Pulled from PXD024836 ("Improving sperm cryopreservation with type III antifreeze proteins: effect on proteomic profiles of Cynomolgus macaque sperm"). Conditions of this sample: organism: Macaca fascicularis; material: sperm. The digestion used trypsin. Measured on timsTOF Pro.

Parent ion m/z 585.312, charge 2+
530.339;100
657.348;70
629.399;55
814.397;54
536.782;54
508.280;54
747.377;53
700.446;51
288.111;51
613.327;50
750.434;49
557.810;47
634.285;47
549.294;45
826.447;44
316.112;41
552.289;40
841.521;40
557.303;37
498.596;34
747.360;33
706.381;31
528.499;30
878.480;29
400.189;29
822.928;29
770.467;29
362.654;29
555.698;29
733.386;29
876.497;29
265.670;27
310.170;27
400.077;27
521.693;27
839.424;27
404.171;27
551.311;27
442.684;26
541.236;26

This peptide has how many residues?
Peptide length = 10 residues.

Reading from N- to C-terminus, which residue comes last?
Lysine (K).

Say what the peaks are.
310.170 → y2
508.280 → y8++
536.782 → y9++
634.285 → b6
747.377 → b7
750.434 → y6
878.480 → y7

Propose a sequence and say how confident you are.
PGHQVDILYK
Estimated probability: 99%